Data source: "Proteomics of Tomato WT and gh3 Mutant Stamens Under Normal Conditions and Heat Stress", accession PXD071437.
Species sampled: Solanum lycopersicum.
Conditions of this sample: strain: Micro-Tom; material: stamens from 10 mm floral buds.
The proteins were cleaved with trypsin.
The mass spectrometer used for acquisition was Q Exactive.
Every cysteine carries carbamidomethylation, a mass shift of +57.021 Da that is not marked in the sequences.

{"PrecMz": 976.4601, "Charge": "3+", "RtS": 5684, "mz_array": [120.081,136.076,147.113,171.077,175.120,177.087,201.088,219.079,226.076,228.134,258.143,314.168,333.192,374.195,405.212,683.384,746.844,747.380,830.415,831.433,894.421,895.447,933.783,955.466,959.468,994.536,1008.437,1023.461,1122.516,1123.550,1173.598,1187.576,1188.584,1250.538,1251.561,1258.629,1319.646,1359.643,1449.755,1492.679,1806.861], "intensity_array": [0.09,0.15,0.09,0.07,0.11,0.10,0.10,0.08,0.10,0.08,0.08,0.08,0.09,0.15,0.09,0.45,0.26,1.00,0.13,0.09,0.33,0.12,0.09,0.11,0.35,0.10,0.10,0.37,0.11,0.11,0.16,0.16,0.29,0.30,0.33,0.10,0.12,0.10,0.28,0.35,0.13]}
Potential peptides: {"DMSQADFGRLEIELAEVEM[Oxidation]PGLM[Oxidation]ASR": 0.90}
Mods: oxidation on M19 and oxidation on M23
Calculated monoisotopic mass: 2926.3511 Da
Mass error: +2.5 ppm
Explained intensity: 66%
Backbone bonds with an ion: 11 of 25
Peak annotations: y1 at 175.120, y3 at 333.192, y7 at 747.380, y7^2+ at 374.195, y8 at 894.421, y9 at 1023.461, y10 at 1122.516, y11 at 1251.561, y16 at 1806.861, b9 at 1008.437, b11 at 1250.538, b13 at 1492.679, b13^2+ at 746.844, y7-CH4SO at 683.384, y9-CH4SO at 959.468, y11-CH4SO at 1187.576, y15-H2O^2+ at 830.415, a2 at 219.079, int(AE) at 201.088, imm F at 120.081